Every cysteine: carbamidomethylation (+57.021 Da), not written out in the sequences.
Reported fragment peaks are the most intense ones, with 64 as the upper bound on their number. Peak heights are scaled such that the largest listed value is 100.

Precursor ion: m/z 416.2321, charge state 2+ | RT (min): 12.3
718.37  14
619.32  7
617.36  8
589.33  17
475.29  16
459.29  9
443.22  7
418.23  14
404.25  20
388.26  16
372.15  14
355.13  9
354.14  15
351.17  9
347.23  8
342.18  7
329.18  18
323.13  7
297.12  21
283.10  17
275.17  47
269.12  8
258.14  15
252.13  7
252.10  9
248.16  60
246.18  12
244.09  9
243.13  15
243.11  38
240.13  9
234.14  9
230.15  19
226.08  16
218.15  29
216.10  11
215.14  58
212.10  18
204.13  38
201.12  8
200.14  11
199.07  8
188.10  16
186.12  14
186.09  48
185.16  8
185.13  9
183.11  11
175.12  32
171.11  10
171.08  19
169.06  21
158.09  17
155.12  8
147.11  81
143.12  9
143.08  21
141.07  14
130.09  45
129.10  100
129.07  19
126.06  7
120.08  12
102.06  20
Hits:
* IENAGVTK	99%
PTMs: none
Elemental formula: C35H62N10O13
Monoisotopic mass: 830.4498 Da
Error: -0.2 ppm
Bond coverage: 7 of 7
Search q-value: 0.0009
Neutral mass: 830.450 Da
Peaks accounted for:
102.06  imm. E
129.10  y1-H2O
130.09  y1-NH3
147.11  y1
215.14  a2
230.15  y2-H2O
240.13  int GVT-H2O
243.11  int NAG
243.13  b2
248.16  y2
258.14  int GVT
329.18  a3
342.18  int NAGV
347.23  y3
372.15  int ENAG
404.25  y4
475.29  y5
589.33  y6
718.37  y7

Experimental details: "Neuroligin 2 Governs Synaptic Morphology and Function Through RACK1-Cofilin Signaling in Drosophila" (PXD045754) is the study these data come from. Sampled organism(s): Drosophila melanogaster. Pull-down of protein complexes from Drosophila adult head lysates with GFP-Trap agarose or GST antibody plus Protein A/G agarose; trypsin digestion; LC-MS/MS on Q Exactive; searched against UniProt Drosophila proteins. Peptides were produced with trypsin as the protease. How were the spectra acquired? On Q Exactive, using HCD.